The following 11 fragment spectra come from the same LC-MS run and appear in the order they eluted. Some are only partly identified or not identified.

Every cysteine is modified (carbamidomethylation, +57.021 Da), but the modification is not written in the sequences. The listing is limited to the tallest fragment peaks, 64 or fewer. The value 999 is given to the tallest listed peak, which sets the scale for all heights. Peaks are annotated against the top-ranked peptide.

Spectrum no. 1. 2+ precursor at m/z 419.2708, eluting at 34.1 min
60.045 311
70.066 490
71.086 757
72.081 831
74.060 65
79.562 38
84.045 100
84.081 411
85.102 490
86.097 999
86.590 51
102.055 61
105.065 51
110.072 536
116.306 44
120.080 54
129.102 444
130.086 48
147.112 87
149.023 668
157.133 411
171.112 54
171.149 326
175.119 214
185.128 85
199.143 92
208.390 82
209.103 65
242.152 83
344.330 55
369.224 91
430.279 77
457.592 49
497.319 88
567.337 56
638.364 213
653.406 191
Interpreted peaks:
m/z 175.119: y1
m/z 369.224: y3
m/z 497.319: y4
m/z 653.406: y6
m/z 185.128: b2
m/z 242.152: b3
m/z 157.133: a2
m/z 70.066: P immonium
m/z 72.081: V immonium
m/z 84.081: K-NH3 immonium
m/z 86.097: L/I immonium
Interpretation: AIGVKPPR, probability 60%; else something else, probability 40%

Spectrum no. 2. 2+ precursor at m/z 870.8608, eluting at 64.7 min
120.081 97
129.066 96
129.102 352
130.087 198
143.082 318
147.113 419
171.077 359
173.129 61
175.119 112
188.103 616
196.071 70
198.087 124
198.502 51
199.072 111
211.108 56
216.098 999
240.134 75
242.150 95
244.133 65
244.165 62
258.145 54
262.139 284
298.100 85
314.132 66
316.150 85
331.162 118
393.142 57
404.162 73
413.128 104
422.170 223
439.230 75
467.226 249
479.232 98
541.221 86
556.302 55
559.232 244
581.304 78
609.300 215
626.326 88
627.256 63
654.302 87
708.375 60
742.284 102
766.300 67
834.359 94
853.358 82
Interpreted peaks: none
Interpretation: unknown

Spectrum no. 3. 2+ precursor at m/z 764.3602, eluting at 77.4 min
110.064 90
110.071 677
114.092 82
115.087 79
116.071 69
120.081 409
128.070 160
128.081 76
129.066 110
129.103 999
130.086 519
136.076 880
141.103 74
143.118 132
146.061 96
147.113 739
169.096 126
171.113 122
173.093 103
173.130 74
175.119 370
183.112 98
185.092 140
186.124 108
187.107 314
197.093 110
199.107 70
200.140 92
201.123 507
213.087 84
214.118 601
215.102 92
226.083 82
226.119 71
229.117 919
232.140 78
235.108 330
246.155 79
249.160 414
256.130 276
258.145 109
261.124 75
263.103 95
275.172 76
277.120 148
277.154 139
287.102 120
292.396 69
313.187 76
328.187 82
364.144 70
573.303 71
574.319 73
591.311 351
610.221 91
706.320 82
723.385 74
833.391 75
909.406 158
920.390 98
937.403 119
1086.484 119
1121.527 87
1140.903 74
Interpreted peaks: none
Interpretation: unassigned

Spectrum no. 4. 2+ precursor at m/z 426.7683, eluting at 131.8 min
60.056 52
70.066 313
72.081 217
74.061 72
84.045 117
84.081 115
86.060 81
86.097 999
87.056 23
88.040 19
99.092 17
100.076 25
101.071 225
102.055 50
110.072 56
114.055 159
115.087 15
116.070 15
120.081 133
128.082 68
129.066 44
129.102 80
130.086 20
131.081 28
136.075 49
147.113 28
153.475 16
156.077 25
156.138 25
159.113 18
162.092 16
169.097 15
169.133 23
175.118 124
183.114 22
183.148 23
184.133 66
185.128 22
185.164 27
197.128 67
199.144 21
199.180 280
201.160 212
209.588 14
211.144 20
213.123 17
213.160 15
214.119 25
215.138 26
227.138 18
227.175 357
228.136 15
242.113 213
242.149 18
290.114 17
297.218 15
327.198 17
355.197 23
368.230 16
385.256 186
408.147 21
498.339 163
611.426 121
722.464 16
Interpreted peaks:
m/z 175.118: y1
m/z 385.256: y3
m/z 498.339: y4
m/z 611.426: y5
m/z 114.055: b1
m/z 242.113: b2
m/z 355.197: b3
m/z 368.230: y3-NH3
m/z 86.060: a1
m/z 214.119: a2
m/z 183.148: internal-LP-CO
m/z 199.180: internal-IL-CO
m/z 211.144: internal-LP
m/z 227.175: internal-IL
m/z 242.149: internal-QI
m/z 70.066: P immonium
m/z 84.045: Q-NH3 immonium
m/z 86.097: L/I immonium
m/z 101.071: Q immonium
Interpretation: [Acetyl]-AQILPIR, probability 55%; else something else, probability 45%

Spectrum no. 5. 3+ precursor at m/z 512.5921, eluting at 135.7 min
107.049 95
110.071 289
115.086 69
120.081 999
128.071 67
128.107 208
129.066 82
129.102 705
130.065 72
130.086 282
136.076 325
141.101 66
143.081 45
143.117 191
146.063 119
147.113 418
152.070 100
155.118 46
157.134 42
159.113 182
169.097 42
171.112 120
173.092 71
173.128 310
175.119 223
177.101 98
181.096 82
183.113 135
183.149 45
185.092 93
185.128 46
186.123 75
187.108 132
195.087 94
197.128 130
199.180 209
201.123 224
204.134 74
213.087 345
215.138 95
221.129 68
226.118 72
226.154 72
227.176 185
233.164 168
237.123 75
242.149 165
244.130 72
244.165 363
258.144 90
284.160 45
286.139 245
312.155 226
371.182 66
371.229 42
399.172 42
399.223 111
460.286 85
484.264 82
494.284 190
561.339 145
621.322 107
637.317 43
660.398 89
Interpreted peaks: none
Interpretation: no confident match

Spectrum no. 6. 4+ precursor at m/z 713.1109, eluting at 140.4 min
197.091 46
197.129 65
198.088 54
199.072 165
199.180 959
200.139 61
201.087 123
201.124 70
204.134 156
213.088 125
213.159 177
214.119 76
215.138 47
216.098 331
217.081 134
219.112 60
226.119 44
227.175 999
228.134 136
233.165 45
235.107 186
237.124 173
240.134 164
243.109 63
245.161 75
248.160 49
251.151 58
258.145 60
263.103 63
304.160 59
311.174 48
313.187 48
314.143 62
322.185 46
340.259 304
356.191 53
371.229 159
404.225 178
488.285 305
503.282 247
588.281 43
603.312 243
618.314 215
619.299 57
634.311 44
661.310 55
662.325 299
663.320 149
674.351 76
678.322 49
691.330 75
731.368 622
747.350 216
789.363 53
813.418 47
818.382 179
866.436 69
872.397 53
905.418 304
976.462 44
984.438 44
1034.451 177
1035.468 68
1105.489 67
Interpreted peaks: none
Interpretation: no confident match
A peptide near this m/z would explain some peaks: EKLPWTEFAESAEDGPTTK/3 at m/z 712.67, with y2 248.160, b2 258.145, b3 371.229, y5 503.282, y6 618.314, y7 747.350, y9 905.418

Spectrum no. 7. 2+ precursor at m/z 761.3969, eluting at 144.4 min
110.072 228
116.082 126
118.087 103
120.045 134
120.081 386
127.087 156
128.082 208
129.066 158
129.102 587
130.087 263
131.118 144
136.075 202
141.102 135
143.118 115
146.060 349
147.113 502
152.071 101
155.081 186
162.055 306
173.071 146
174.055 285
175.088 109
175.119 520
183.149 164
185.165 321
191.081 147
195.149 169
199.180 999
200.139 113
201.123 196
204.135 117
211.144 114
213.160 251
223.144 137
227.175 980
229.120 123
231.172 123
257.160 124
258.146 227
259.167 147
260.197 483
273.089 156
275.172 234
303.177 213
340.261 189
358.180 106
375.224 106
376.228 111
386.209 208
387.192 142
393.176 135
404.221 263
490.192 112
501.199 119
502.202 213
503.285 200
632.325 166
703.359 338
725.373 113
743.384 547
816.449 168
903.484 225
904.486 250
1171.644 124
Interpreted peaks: none
Interpretation: no confident match

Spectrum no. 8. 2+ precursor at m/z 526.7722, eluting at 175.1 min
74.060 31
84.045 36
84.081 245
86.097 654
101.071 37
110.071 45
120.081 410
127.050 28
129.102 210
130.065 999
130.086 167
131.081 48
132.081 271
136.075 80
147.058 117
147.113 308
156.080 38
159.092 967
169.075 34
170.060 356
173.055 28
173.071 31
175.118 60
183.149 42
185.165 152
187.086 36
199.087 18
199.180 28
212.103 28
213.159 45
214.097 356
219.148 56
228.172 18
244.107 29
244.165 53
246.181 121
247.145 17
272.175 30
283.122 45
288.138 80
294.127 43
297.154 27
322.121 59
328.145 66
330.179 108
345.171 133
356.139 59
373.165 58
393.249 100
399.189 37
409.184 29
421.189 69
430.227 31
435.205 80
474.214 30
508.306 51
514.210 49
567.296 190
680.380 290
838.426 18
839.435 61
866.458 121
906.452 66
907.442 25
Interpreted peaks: none
Interpretation: unidentified

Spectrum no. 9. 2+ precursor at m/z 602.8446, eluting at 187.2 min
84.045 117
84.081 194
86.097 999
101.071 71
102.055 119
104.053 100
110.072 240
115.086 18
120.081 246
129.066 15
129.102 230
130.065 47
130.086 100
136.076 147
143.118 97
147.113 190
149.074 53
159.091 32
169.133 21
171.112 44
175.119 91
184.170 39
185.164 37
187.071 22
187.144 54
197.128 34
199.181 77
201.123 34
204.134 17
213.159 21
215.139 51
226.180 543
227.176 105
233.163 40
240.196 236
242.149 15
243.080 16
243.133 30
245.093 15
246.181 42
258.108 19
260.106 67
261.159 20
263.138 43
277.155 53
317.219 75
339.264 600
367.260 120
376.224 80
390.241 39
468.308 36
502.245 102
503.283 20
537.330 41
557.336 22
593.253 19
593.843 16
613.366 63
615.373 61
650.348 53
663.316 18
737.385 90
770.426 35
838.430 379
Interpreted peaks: none
Interpretation: unknown

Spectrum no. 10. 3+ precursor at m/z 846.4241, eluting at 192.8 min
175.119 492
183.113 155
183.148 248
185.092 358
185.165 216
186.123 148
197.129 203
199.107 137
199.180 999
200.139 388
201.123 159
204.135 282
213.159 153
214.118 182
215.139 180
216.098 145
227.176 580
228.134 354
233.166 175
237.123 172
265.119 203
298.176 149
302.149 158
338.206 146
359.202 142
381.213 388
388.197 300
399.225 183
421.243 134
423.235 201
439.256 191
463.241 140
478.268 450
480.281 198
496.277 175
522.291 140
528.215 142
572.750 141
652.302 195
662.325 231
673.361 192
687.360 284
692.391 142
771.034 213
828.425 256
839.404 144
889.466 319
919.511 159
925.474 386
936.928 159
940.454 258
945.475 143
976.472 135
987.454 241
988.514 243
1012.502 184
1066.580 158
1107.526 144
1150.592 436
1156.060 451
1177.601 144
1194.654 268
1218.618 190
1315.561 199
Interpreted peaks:
m/z 175.119: y1
m/z 828.425: y7
m/z 925.474: y8
m/z 463.241: y8++
m/z 1012.502: y9
m/z 976.472: y16++
m/z 201.123: b2
m/z 183.113: b2-H2O
Interpretation: LSNLASIFLQDYCSPPQVEEAR, probability 70%; else something else, probability 30%

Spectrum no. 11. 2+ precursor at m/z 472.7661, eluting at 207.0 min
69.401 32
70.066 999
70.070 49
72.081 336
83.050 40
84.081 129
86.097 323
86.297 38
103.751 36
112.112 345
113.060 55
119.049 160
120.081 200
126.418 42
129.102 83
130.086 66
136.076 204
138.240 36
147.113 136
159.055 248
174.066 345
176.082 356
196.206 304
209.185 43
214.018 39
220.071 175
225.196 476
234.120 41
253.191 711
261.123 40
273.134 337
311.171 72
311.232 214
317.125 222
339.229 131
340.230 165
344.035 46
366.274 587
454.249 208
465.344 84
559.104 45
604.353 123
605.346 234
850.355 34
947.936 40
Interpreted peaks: none
Interpretation: no reliable match

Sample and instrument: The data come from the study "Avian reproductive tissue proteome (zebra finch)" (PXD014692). This sample is of Taeniopygia guttata origin. Gonads dounced in RIPA buffer, 150 µg protein run on NuPAGE gel, 4 molecular-weight fractions per sample, in-gel trypsin digestion, StageTip desalting; EASY-nLC 1200 C18 215-min gradient, Q Exactive HF Top20 DDA, MaxQuant LFQ. Recorded for this sample: run type: fraction series; extract: RIPA buffer protein extract, SDS-PAGE in-gel tryptic digest. Protease: trypsin. The peptide ions were fragmented by HCD.